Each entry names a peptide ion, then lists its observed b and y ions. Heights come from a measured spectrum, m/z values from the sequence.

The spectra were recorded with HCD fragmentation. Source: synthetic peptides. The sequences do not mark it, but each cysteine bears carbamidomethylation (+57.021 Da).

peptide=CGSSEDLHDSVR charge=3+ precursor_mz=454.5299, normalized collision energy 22
175.1190 [107] [y1]
218.0594 [173] [b2]
305.0914 [133] [b3]
307.1562 [266] [y5 2+]
361.2194 [80] [y3]
363.6983 [839] [y6 2+]
421.2118 [200] [y7 2+]
443.6716 [80] [b8 2+]
476.2463 [280] [y4]
485.7331 [253] [y8 2+]
501.1851 [53] [b9 2+]
529.2491 [599] [y9 2+]
572.7651 [999] [y10 2+]
601.2758 [586] [y11 2+]
613.3052 [120] [y5]
636.1930 [253] [b6]

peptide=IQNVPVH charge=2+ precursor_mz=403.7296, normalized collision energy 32
156.0768 [999] [y1]
242.1499 [170] [b2]
255.1452 [110] [y2]
352.1979 [919] [y3]
356.1928 [50] [b3]
451.2664 [160] [y4]
565.3093 [100] [y5]
693.3679 [90] [y6]

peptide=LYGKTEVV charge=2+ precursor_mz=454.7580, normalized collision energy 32
118.0863 [491] [y1]
217.1547 [190] [y2]
277.1547 [190] [b2]
346.1973 [16] [y3]
346.6843 [32] [b6 2+]
396.2185 [48] [b7 2+]
447.2449 [48] [y4]
462.2711 [32] [b4]
563.3188 [48] [b5]
575.3399 [95] [y5]
632.3614 [999] [y6]
692.3614 [254] [b6]
791.4298 [143] [b7]
795.4247 [523] [y7]

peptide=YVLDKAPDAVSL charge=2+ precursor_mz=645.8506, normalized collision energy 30
132.1019 [210] [y1]
219.1339 [999] [y2]
263.1390 [460] [b2]
318.2024 [30] [y3]
376.2231 [30] [b3]
451.7346 [10] [b8 2+]
487.2531 [70] [b9 2+]
491.2500 [40] [b4]
536.7873 [10] [b10 2+]
580.3033 [20] [b11 2+]
601.3192 [140] [y6]
619.3450 [40] [b5]
672.3563 [60] [y7]
690.3821 [130] [b6]
800.4512 [30] [y8]
902.4618 [40] [b8]
915.4782 [80] [y9]
973.4989 [260] [b9]
1028.5623 [280] [y10]
1072.5674 [140] [b10]
1127.6306 [10] [y11]
1159.5994 [10] [b11]

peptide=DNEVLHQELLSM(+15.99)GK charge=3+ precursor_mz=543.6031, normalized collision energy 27
147.1128 [20] [y1]
204.1343 [40] [y2]
230.0771 [320] [b2]
276.1465 [40] [y5 2+]
332.6885 [20] [y6 2+]
351.1697 [50] [y3]
359.1198 [190] [b3]
438.2017 [280] [y4]
458.1881 [50] [b4]
461.2391 [30] [y8 2+]
483.2198 [20] [b8 2+]
529.7686 [500] [y9 2+]
539.7618 [20] [b9 2+]
551.2858 [350] [y5]
586.3106 [999] [y10 2+]
635.8448 [549] [y11 2+]
664.3698 [150] [y6]
700.3661 [639] [y12 2+]
708.3311 [20] [b6]
757.3876 [40] [y13 2+]
793.4124 [90] [y7]
921.4710 [160] [y8]
965.4323 [60] [b8]
1058.5299 [30] [y9]
1078.5164 [20] [b9]

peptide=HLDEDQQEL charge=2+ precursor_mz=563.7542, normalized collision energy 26
132.1019 [300] [y1]
251.1503 [90] [b2]
261.1445 [130] [y2]
305.6270 [30] [b5 2+]
366.1772 [80] [b3]
369.6563 [360] [b6 2+]
389.2031 [60] [y3]
433.6856 [270] [b7 2+]
495.2198 [220] [b4]
498.2069 [250] [b8 2+]
610.2467 [569] [b5]
738.3053 [809] [b6]
866.3639 [999] [b7]
995.4065 [500] [b8]

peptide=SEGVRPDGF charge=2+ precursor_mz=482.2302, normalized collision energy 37
166.0863 [130] [y1]
217.0819 [220] [b2]
223.1077 [30] [y2]
274.1034 [80] [b3]
338.1347 [10] [y3]
435.1874 [150] [y4]
529.2729 [40] [b5]
591.2885 [140] [y5]
690.3569 [70] [y6]
741.3526 [60] [b7]
747.3784 [999] [y7]
798.3741 [50] [b8]
876.4210 [60] [y8]

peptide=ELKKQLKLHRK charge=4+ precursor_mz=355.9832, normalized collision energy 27
220.6400 [71] [y3 2+]
277.1821 [143] [y4 2+]
341.2296 [161] [y5 2+]
350.9013 [161] [y8 3+]
393.5997 [268] [y9 3+]
397.7716 [357] [y6 2+]
425.6067 [999] [b10 3+]
431.2943 [196] [y10 3+]
440.2728 [232] [y3]
461.8009 [178] [y7 2+]
525.8484 [178] [y8 2+]
553.3569 [232] [y4]

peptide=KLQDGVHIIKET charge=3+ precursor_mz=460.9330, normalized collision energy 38
120.0655 [999] [y1]
242.1863 [559] [b2]
249.1081 [80] [y2]
302.1892 [120] [y5 2+]
370.2449 [120] [b3]
370.7187 [240] [y6 2+]
377.2031 [559] [y3]
389.7140 [919] [b7 2+]
446.2560 [120] [b8 2+]
485.2718 [200] [b4]
490.2871 [200] [y4]
542.2933 [120] [b5]
603.3712 [240] [y5]
641.3617 [519] [b6]
740.4301 [80] [y6]
778.4206 [320] [b7]
891.5047 [120] [b8]
1004.5887 [80] [b9]
1011.5469 [40] [y9]

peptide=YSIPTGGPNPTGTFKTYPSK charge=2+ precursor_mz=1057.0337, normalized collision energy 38
147.1128 [170] [y1]
234.1448 [240] [y2]
251.1026 [270] [b2]
331.1976 [999] [y3]
494.2609 [230] [y4]
595.3086 [120] [y5]
613.8244 [50] [y11 2+]
719.3723 [50] [y13 2+]
723.4036 [100] [y6]
870.4720 [90] [y7]
875.4440 [100] [y17 2+]
1028.5411 [110] [y9]
1226.6416 [380] [y11]
1437.7373 [40] [y13]

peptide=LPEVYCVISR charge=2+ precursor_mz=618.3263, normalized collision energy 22
175.1190 [20] [y1]
211.1441 [70] [b2]
262.1510 [50] [y2]
340.1867 [90] [b3]
375.2350 [30] [y3]
399.2024 [20] [y6 2+]
439.2551 [90] [b4]
474.3035 [30] [y4]
513.2579 [20] [y8 2+]
561.7842 [999] [y9 2+]
602.3184 [40] [b5]
634.3341 [100] [y5]
797.3975 [230] [y6]
861.4175 [20] [b7]
896.4658 [120] [y7]
974.5016 [20] [b8]
1025.5084 [160] [y8]
1122.5612 [40] [y9]

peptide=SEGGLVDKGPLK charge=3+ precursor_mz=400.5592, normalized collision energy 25
147.1128 [70] [y1]
217.0819 [180] [b2]
329.2001 [20] [y6 2+]
357.2496 [10] [y3]
378.7343 [70] [y7 2+]
414.2711 [60] [y4]
435.2764 [50] [y8 2+]
463.7871 [60] [y9 2+]
492.2979 [999] [y10 2+]
542.3661 [60] [y5]
556.8192 [100] [y11 2+]
657.3930 [150] [y6]
756.4614 [100] [y7]

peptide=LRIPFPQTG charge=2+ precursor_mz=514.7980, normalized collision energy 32
177.0870 [190] [y2]
240.6683 [20] [b4 2+]
270.1924 [70] [b2]
305.1456 [10] [y3]
314.2025 [20] [b5 2+]
362.7289 [40] [b6 2+]
383.2765 [100] [b3]
402.1983 [110] [y4]
426.7581 [30] [b7 2+]
477.2820 [10] [b8 2+]
480.3293 [20] [b4]
627.3977 [999] [b5]
724.4504 [10] [b6]
852.5090 [260] [b7]